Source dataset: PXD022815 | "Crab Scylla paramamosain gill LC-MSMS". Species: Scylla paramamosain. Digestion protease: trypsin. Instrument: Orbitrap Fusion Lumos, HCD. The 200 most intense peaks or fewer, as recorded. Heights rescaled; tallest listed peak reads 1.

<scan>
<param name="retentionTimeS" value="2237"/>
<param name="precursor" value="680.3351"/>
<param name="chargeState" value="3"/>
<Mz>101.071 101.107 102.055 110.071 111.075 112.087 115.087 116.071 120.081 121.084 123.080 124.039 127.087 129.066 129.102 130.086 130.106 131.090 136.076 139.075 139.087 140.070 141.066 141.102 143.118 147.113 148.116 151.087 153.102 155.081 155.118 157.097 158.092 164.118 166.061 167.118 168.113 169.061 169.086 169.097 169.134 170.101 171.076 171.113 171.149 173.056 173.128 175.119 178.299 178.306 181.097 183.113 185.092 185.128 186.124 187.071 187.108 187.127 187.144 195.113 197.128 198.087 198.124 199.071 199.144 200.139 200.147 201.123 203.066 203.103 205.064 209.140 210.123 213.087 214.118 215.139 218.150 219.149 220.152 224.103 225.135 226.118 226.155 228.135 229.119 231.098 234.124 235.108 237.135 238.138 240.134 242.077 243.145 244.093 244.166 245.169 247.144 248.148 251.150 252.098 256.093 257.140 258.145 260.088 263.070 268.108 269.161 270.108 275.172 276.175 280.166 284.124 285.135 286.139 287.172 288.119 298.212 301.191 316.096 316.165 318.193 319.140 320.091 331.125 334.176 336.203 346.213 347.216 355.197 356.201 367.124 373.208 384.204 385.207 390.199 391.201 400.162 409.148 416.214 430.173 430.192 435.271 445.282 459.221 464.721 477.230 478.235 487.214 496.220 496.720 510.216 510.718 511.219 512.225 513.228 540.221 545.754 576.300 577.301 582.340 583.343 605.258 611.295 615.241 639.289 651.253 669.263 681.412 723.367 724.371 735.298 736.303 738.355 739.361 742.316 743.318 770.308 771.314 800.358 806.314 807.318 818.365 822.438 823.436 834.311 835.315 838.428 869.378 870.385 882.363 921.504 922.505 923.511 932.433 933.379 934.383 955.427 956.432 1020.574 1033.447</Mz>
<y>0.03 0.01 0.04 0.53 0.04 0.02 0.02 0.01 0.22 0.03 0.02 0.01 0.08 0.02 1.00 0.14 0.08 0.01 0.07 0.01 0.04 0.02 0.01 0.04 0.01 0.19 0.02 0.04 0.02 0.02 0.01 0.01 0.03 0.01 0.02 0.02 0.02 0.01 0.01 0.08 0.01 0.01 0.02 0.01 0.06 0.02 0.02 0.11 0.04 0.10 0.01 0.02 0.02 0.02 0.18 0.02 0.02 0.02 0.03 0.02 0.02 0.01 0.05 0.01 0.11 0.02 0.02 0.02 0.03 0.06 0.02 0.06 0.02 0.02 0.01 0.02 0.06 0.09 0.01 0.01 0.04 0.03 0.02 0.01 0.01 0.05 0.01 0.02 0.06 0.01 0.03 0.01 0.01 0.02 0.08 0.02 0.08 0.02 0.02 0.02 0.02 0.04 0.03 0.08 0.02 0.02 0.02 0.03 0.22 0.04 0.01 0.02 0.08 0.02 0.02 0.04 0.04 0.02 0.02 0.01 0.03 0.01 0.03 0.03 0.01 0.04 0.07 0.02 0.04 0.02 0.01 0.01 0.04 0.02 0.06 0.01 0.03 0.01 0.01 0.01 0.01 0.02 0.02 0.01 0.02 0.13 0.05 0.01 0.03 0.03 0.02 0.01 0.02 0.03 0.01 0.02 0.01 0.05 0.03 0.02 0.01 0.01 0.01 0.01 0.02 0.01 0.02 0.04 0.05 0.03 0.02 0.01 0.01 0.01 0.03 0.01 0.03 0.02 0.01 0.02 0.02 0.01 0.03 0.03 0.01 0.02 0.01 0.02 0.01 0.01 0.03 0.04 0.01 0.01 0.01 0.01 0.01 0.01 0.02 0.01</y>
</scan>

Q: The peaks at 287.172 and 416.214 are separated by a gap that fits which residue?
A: With a residue mass of 129.043, glutamate (E) matches the gap of 129.042.

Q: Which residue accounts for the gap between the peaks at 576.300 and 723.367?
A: The two peaks differ by 147.067; this matches phenylalanine (F), residue mass 147.068.

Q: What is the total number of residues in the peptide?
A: 19 residues long.

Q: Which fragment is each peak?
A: y(1) at 147.113, y(2) at 218.150, y(3) at 275.172, y(4) at 390.199, y(5) at 477.230, y(6) at 576.300, y(7) at 723.367, y(8) at 822.438, y(9) at 921.504, y(10) at 1020.574, b(2) at 186.124, b(3) at 287.172, b(4) at 416.214, b(7) at 735.298, b(8) at 882.363, b(9)(2+) at 510.216, y(1)-H2O at 129.102, y(1)-NH3 at 130.086, y(2)-H2O at 200.139, y(2)-NH3 at 201.123, y(5)-H2O at 459.221, b(2)-H2O at 168.113, b(2)-NH3 at 169.097, b(3)-H2O at 269.161, b(8)-CH4SO at 818.365, b(9)-CH4SO at 955.427, int(SDG-H2O) at 242.077, int(DGA) at 244.093, int(SDG) at 260.088, int(TEG-H2O) at 270.108, int(TEG) at 288.119, int(VVV) at 298.212, int(FVS-H2O) at 316.165, int(GM(+15.99)D) at 320.091, int(SDGA) at 331.125, int(FVS) at 334.176, int(HVV) at 336.203, int(VVF) at 346.213, int(FHV) at 384.204, int(DFH) at 400.162, int(HVVV) at 435.271, int(VVVF) at 445.282, immonium K at 101.107, immonium E at 102.055, immonium H at 110.071, immonium F at 120.081, immonium H+i at 111.075, immonium F+i at 121.084, y(1)-H2O+i at 130.106, y(1)-NH3+i at 131.090, y(1)+i at 148.116, b(2)-NH3+i at 170.101, b(2)+i at 187.127, y(3)+i at 276.175, int(VVF)+i at 347.216, int(FHV)+i at 385.207, y(4)+i at 391.201, y(5)+i at 478.235, b(9)(2+)+i at 510.718, y(6)+i at 577.301, y(7)+i at 724.371, b(7)+i at 736.303, b(9)-CH4SO+i at 956.432

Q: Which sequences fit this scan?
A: GKTEGM(+15.99)DFHVVVFVSDGAK
Certainty: secure, 99%

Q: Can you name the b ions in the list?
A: b2, b3, b4, b7, b8 and b9.

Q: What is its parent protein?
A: Hemocyanin subunit 1 (A0A0U1ZVT9), residues 596 to 614.